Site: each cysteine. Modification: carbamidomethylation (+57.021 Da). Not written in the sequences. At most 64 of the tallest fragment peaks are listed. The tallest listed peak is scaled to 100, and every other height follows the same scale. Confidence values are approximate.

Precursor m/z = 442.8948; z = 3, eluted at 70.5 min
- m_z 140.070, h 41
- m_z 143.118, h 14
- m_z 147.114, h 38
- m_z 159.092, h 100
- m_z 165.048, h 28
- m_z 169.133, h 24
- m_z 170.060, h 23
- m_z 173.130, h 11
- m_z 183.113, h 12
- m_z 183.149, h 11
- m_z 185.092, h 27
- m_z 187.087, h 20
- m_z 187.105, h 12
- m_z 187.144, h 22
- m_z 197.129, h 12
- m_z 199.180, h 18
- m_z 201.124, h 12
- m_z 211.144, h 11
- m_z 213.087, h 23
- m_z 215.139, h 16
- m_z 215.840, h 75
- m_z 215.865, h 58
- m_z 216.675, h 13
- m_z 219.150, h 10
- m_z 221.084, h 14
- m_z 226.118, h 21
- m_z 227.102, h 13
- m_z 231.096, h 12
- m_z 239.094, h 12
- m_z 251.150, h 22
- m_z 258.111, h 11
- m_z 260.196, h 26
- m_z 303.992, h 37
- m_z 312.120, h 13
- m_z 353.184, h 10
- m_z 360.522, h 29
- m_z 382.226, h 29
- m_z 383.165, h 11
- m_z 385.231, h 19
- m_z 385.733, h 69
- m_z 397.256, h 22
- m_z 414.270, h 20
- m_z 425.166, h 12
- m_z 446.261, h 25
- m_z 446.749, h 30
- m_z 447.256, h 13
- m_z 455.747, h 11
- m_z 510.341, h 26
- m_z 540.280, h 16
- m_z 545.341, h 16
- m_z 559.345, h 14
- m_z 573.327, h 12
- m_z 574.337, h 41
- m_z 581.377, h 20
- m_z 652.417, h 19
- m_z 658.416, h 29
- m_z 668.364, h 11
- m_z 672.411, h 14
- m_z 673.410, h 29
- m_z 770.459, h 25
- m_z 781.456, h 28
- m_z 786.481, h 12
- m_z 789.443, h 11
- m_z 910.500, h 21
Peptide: ETWEEAALHLK 0.99
PTMs: none; Molecular formula: C60H91N15O19; Calculated monoisotopic mass: 1325.6616 Da; Precursor error: +0.8 ppm; Matched intensity: 29%; Protein: Nucleotide triphosphate diphosphatase NUDT15 (NUDT15, A0AAA9T5E4); Position in protein: 63-73; Taxon: Bos taurus; Measured neutral mass: 1325.663 Da
Assigned peaks:
159.092: W immonium
147.114: y1
446.749: y8-H2O^2
382.226: y7-H2O^2
781.456: y7
260.196: y2
510.341: y4
213.087: b2-H2O
397.256: y3
910.500: y8
581.377: y5
652.417: y6
540.280: y9-NH3^2
231.096: b2
455.747: y8^2

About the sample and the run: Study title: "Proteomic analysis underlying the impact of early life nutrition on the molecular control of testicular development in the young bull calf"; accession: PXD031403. The biological material was derived from Bos taurus. Sample conditions: material: testes parenchyma. The enzyme used for digestion was trypsin. Instrument: Q Exactive, HCD.